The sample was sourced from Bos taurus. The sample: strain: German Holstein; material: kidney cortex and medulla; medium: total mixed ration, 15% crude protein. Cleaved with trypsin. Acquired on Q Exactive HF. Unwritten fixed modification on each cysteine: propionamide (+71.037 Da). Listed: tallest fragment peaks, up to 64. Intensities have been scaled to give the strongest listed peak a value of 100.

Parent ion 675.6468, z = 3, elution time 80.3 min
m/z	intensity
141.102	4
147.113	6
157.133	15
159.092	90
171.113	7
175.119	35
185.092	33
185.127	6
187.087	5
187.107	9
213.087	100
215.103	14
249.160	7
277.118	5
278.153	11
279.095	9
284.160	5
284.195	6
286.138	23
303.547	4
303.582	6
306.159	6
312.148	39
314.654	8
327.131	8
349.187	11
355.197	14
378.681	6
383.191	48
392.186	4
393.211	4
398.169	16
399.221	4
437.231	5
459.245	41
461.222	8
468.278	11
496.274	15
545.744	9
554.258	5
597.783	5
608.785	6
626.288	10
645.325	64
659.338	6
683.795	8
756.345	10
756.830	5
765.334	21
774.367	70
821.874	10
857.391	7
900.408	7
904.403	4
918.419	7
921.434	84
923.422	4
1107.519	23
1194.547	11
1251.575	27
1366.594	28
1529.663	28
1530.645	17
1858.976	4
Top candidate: PDVAIYDGSWFEWFHR [secure, 99%]
PTMs: none; Elemental formula: C98H125N23O25; Calculated mass: 2023.9217 Da; Error: -1.5 ppm; Measured neutral mass: 2023.919 Da; Residues the ladder does not order: P1-D2, F14-H15
Fragment ions:
ion	m/z
AI-CO internal	157.133
imm. W	159.092
VA internal	171.113
y1	175.119
a2	185.092
AI internal	185.127
DV-CO internal	187.107
b2	213.087
DV internal	215.103
FE internal	277.118
YD internal	279.095
a3	284.160
VAI internal	284.195
DVA internal	286.138
y4-NH3++	314.654
a4	355.197
y5-H2O++	378.681
b4	383.191
DVAI internal	399.221
y3	459.245
y6++	461.222
a5	468.278
b5	496.274
y7-NH3++	545.744
y7++	554.258
y8++	597.783
y9++	626.288
y4	645.325
b6	659.338
y10++	683.795
y11++	765.334
b7	774.367
y12++	821.874
y13++	857.391
b9-H2O	900.408
y6-NH3	904.403
b9	918.419
y6	921.434
y7	1107.519
y8	1194.547
b11	1251.575
y10	1366.594
y11	1529.663